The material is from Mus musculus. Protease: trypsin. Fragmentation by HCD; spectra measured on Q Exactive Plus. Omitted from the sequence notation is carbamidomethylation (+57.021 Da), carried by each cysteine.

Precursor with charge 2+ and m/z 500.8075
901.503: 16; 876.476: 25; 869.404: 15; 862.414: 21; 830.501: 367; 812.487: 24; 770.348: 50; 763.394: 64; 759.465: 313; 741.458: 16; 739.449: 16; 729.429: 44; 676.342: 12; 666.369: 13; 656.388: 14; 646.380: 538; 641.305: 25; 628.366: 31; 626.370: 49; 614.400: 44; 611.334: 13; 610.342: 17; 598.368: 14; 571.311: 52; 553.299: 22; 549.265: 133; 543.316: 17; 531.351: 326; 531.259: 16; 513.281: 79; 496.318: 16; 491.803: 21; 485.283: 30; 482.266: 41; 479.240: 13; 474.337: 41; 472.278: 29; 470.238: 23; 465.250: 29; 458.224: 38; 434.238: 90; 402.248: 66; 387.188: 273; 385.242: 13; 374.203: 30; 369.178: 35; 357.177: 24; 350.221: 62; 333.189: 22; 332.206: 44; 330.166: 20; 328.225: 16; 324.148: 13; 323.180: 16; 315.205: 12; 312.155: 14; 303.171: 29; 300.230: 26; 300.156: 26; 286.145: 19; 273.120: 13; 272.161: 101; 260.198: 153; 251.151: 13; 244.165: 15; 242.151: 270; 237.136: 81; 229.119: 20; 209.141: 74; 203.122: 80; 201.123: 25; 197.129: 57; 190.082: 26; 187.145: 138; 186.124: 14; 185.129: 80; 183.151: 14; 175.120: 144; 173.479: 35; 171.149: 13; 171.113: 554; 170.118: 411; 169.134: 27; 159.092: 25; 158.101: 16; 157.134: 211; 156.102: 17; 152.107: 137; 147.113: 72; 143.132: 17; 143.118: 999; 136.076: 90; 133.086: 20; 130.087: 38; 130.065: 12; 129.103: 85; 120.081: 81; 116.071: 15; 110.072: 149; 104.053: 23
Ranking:
1. GLALDGK(hib)LK (0.85)
2. GIALDGK(hib)IK (0.05)
The I/L forms fit the peaks equally well.
Modified residues: hydroxyisobutyrylation on K7 | Elemental formula: C45H81N11O14 | Error: +4.0 ppm | Explained intensity: 59% | Bond coverage: 6 of 8 | Neutral mass: 999.600 Da
Annotation for the leading candidate:
129.103,y1-H2O
130.087,y1-NH3
143.118,a2
147.113,y1
157.134,LA-CO internal
171.113,b2
185.129,LA internal
201.123,LD-CO internal
229.119,LD internal
242.151,b3
244.165,GK(hib)-CO internal
260.198,y2
272.161,GK(hib) internal
300.156,ALD internal
300.230,K(hib)L-CO internal
328.225,K(hib)L internal
357.177,ALDG internal
387.188,DGK(hib) internal
491.803,parent-H2O^2
531.351,y4
628.366,y5-H2O
646.380,y5
741.458,y6-H2O
759.465,y6
812.487,y7-H2O
830.501,y7